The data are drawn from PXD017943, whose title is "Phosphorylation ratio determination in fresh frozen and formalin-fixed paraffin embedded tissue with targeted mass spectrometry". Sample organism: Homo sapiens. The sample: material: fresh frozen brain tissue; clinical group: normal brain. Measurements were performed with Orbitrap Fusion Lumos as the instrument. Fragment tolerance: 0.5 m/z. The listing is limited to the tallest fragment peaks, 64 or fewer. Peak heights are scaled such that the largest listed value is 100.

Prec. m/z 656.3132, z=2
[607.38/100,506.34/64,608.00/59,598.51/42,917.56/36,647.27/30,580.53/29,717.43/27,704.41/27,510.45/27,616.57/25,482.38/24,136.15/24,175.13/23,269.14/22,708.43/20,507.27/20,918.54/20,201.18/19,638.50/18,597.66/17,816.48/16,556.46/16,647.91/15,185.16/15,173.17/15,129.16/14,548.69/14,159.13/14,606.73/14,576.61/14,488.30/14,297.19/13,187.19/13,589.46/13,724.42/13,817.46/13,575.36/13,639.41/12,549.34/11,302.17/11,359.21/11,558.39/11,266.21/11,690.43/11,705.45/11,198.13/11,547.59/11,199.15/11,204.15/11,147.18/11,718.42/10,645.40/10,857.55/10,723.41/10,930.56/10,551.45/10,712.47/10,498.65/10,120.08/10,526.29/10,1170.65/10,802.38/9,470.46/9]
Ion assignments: 147.18 = y1+ +K, 359.21 = y3+ +VI, 488.30 = y4+ +E, 717.43 = y6+ +ND, 816.48 = y7+ +V, 917.56 = y8+ +T, 129.16 = y1-H2O+, 198.13 = b3-H3PO4+, 297.19 = b4-H3PO4+, 607.38 = precursor-H3PO4++, 647.27 = precursor-H2O++, 718.42 = y6+ isotope, 918.54 = y8+ isotope
Candidate: AS(+79.97)GVTVNDEVIK
Confidence: likely, 80%
Other contenders: ASGVT(+79.97)VNDEVIK, unlikely, 15%
Species: Homo sapiens
Precursor neutral mass: 1310.612 Da